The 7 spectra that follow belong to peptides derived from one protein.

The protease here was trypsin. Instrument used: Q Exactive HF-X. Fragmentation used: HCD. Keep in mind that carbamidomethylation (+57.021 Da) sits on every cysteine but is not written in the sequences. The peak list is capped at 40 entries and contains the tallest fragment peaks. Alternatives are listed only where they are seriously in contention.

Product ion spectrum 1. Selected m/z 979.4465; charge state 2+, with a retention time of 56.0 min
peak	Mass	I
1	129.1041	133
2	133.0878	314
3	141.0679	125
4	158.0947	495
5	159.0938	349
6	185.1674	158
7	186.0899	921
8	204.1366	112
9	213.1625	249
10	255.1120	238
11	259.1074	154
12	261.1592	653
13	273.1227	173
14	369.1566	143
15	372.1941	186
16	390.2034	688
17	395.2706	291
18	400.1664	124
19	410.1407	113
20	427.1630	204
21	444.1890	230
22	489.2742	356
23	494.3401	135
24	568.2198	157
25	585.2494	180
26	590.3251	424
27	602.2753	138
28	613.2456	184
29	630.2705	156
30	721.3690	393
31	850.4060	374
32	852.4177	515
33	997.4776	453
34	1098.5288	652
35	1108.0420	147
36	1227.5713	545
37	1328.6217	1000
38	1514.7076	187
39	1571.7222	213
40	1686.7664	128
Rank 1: NASNGWTETFEMTVEGGK
How sure: firm, 99%
Ion assignments: 1328.6217 y12 | 186.0899 b2 | 390.2034 y4 | 261.1592 y3 | 1098.5288 y10 | 1227.5713 y11 | 158.0947 a2 | 997.4776 y9 | 590.3251 y6 | 721.3690 y7 | 850.4060 y8 | 489.2742 y5 | 159.0938 Imm-W | 255.1120 b3-H2O | 444.1890 b5 | 1571.7222 y14 | 427.1630 b5-NH3 | 1514.7076 y13 | 372.1941 y4-H2O | 613.2456 b6-NH3 | 273.1227 b3 | 630.2705 b6 | 259.1074 SNG internal | 369.1566 b4-H2O | 602.2753 a6 | 129.1041 y1-H2O | 204.1366 y2

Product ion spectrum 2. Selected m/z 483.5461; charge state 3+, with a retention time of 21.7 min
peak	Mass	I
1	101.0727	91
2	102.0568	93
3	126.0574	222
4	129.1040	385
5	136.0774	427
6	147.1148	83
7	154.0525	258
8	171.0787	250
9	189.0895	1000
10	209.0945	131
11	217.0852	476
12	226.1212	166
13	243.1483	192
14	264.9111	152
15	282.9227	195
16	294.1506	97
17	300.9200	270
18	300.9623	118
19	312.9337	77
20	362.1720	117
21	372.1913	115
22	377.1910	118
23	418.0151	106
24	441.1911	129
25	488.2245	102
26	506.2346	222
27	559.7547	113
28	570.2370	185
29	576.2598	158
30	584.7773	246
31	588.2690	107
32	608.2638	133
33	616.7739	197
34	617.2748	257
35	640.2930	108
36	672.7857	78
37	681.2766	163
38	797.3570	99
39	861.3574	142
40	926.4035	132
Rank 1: SENKEYQEM(ox)M(ox)K
How sure: firm, 99%
Ion assignments: 189.0895 a2 | 217.0852 b2 | 136.0774 Imm-Y | 129.1040 y1-H2O | 617.2748 y9^2 isotope | 584.7773 y9-CH4SO^2 | 506.2346 y4-CH4SO | 616.7739 y9^2 | 243.1483 NK internal | 570.2370 y4 | 681.2766 y5-NH3 | 861.3574 y6 | 608.2638 y9-NH3^2 | 926.4035 y7-CH4SO | 441.1911 y3 | 377.1910 y3-CH4SO | 372.1913 ENK internal | 559.7547 y8^2 | 588.2690 b5 | 797.3570 y6-CH4SO | 294.1506 y2 | 102.0568 Imm-E | 101.0727 Imm-Q | 147.1148 y1 | 672.7857 y10-NH3^2

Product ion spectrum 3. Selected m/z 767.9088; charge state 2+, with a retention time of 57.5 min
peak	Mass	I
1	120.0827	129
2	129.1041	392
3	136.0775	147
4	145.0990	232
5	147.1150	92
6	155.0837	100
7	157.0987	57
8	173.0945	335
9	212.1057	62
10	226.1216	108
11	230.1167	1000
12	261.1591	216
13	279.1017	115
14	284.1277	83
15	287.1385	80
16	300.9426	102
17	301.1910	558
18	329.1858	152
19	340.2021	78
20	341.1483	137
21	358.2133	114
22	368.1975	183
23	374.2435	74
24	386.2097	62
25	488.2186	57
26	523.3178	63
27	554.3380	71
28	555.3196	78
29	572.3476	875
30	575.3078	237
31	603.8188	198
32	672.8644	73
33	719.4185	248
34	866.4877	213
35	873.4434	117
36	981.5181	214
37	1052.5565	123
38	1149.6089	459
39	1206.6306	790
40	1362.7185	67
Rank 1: TAGVGPADFFPTLNK
How sure: firm, 99%
Ion assignments: 230.1167 b3 | 572.3476 y5 | 1206.6306 y11 | 301.1910 a4 | 1149.6089 y10 | 129.1041 y1-H2O | 173.0945 b2 | 719.4185 y6 | 575.3078 y10^2 | 145.0990 a2 | 261.1591 y2 | 981.5181 y8 | 866.4877 y7 | 603.8188 y11^2 | 368.1975 b5-H2O | 329.1858 b4 | 341.1483 GPAD internal | 120.0827 Imm-F | 1052.5565 y9 | 358.2133 a5 | 226.1216 GPA internal | 155.0837 b2-H2O | 147.1150 y1 | 284.1277 PAD internal | 555.3196 y5-NH3 | 374.2435 y3 | 672.8644 y13-H2O^2 | 554.3380 y5-H2O | 1362.7185 y13 | 212.1057 b3-H2O | 386.2097 b5 | 157.0987 GV internal

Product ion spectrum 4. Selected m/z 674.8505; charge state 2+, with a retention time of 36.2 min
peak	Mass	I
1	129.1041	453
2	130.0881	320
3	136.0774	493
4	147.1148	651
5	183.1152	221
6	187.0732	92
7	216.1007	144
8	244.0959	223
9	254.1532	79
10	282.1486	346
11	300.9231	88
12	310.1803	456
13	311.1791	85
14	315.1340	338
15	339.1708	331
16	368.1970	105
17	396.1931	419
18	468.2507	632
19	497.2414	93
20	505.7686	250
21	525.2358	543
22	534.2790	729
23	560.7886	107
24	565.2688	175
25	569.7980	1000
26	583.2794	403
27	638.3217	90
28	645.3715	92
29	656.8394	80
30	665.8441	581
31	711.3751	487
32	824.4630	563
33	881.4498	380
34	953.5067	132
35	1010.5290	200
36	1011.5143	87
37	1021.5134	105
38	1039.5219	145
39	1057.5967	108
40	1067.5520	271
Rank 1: (pyro)-QVAGGELKDGTYK
How sure: firm, 99%
Ion assignments: 569.7980 y11^2 | 534.2790 y10^2 | 147.1148 y1 | 468.2507 y4 | 665.8441 precursor-H2O^2 | 824.4630 y7 | 525.2358 b6 | 136.0774 Imm-Y | 711.3751 y6 | 310.1803 y2 | 129.1041 y1-H2O | 396.1931 b5 | 583.2794 y5 | 881.4498 b9 | 282.1486 b3 | 315.1340 AGGE internal | 339.1708 b4 | 130.0881 y1-NH3 | 1067.5520 y10 | 505.7686 y9^2 | 244.0959 GGE internal | 183.1152 a2 | 1010.5290 y9 | 565.2688 y5-H2O | 1039.5219 b11 | 953.5067 y8 | 560.7886 y11-H2O^2 | 1021.5134 b11-H2O | 368.1970 a5 | 497.2414 a6 | 187.0732 GE internal | 638.3217 b7 | 254.1532 a3

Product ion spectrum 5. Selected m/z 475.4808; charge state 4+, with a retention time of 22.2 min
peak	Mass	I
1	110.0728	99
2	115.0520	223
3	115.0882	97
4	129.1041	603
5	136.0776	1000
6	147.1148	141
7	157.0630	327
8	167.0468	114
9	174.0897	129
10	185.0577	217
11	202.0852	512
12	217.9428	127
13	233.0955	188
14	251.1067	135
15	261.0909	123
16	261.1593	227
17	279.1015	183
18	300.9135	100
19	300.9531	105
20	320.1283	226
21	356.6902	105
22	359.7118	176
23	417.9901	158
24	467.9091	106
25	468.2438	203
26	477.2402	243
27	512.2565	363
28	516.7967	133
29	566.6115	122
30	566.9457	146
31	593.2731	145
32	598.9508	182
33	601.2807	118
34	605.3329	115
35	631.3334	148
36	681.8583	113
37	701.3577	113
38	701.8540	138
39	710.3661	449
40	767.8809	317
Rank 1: SNYDGTNDKGEIKSENK
How sure: firm, 99%
Ion assignments: 136.0776 Imm-Y | 129.1041 y1-H2O | 202.0852 b2 | 710.3661 y13^2 | 512.2565 y14^3 | 767.8809 y14^2 | 477.2402 y4 | 261.1593 y2 | 185.0577 b2-NH3 | 279.1015 YD internal | 359.7118 y6^2 | 631.3334 y11^2 | 566.9457 y15^3 isotope | 147.1148 y1 | 701.8540 y13-NH3^2 | 251.1067 YD-CO internal | 516.7967 y9^2 | 174.0897 a2 | 566.6115 y15^3 | 605.3329 y5 | 681.8583 y12^2 | 701.3577 y13-H2O^2

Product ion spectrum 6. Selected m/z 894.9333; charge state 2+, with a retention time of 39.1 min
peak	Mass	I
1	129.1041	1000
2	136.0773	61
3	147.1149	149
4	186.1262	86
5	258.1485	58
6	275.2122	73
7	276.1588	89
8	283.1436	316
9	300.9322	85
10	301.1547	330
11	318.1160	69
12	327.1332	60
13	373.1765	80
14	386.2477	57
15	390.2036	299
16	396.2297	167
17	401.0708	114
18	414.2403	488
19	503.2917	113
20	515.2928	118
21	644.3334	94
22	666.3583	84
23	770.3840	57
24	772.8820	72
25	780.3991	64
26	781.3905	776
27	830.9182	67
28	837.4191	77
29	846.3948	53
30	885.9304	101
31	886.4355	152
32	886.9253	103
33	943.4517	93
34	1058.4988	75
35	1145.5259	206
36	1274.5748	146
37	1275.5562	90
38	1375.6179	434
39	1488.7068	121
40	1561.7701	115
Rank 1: DGKITESDYNYINEK
How sure: firm, 99%
Ion assignments: 129.1041 y1-H2O | 414.2403 b4 | 1375.6179 y11 | 301.1547 b3 | 283.1436 b3-H2O | 390.2036 y3 | 1145.5259 y9 | 396.2297 b4-H2O | 886.4355 precursor-H2O^2 isotope | 147.1149 y1 | 1274.5748 y10 | 1488.7068 y12 | 515.2928 b5 | 503.2917 y4 | 885.9304 precursor-H2O^2 | 644.3334 b6 | 276.1588 y2 | 186.1262 GK internal | 666.3583 y5 | 373.1765 y3-NH3 | 837.4191 y14^2 | 1058.4988 y8 | 780.3991 y6 | 136.0773 Imm-Y | 258.1485 y2-H2O | 386.2477 a4 | 846.3948 b8

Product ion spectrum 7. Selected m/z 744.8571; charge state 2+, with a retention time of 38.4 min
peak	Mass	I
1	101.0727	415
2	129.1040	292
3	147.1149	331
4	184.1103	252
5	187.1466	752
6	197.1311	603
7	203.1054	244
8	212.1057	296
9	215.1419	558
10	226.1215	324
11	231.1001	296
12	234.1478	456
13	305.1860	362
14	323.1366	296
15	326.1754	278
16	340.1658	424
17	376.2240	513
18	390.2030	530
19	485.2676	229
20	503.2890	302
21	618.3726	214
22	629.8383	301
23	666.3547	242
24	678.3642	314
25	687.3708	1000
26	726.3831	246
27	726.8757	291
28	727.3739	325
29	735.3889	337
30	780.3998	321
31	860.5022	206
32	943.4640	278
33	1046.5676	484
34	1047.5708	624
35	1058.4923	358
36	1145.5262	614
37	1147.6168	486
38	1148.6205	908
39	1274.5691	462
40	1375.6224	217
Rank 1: ITESDYNYINEK
How sure: firm, 99%
Ion assignments: 187.1466 a2 | 1145.5262 y9 | 197.1311 b2-H2O | 215.1419 b2 | 390.2030 y3 | 1274.5691 y10 | 1058.4923 y8 | 147.1149 y1 | 780.3998 y6 | 503.2890 y4 | 129.1040 y1-H2O | 326.1754 b3-H2O | 943.4640 y7 | 666.3547 y5 | 1375.6224 y11

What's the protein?
Extracellular electron transfer flavoprotein PplA (pplA, A0AAW9K6Z1, Carnobacterium maltaromaticum).

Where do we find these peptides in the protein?
QVAGGELKDGTYK (58-70), DGKITESDYNYINEK (91-105), ITESDYNYINEK (94-105), NASNGWTETFEMTVEGGK (198-215), SNYDGTNDKGEIKSENK (219-235), SENKEYQEMMK (232-242), TAGVGPADFFPTLNK (244-258).

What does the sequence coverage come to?
They account for 85 of the protein's 312 residues (27%).